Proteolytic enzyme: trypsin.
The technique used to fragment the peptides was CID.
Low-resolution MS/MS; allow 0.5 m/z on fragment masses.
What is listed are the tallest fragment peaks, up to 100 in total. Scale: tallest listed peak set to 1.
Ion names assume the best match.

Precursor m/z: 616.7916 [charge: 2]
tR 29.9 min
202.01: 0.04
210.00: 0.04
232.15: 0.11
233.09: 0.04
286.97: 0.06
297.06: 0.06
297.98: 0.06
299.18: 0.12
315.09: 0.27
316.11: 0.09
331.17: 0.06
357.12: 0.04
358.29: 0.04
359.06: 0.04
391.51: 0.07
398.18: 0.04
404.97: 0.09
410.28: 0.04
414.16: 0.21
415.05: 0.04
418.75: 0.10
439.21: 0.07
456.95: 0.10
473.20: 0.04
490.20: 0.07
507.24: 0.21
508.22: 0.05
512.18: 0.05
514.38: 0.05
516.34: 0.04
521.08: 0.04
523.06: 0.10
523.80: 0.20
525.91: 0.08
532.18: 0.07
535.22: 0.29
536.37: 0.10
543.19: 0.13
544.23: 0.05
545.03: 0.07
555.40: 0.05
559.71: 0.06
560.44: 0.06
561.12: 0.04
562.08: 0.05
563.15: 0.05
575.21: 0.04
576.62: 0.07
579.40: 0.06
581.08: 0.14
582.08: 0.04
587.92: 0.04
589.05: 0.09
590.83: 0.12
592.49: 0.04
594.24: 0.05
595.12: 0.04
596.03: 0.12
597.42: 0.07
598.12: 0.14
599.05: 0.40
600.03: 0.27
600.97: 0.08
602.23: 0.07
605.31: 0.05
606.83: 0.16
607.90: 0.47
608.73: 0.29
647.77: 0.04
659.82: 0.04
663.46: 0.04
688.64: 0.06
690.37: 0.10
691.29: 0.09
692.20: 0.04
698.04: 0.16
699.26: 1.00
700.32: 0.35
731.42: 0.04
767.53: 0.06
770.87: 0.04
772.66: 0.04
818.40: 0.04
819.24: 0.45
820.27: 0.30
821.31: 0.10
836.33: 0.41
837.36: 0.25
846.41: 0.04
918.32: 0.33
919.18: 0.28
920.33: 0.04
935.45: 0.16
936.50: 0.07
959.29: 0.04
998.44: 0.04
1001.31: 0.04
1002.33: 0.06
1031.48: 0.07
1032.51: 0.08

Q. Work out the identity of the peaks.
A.
| m/z | ion |
|---|---|
| 202.01 | b2 |
| 232.15 | y2 |
| 297.06 | b3-H2O |
| 315.09 | b3 |
| 331.17 | y3 |
| 414.16 | b4 |
| 415.05 | b4 M+1 |
| 543.19 | b5 |
| 544.23 | b5 M+1 |
| 575.21 | y5 |
| 607.90 | prec-H2O++ |
| 690.37 | y6 |
| 819.24 | y7 |
| 820.27 | y7 M+1 |
| 918.32 | y8 |
| 1001.31 | b9 |
| 1031.48 | y9 |

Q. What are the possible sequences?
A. NSLVEDDEVGR (confidence 99%)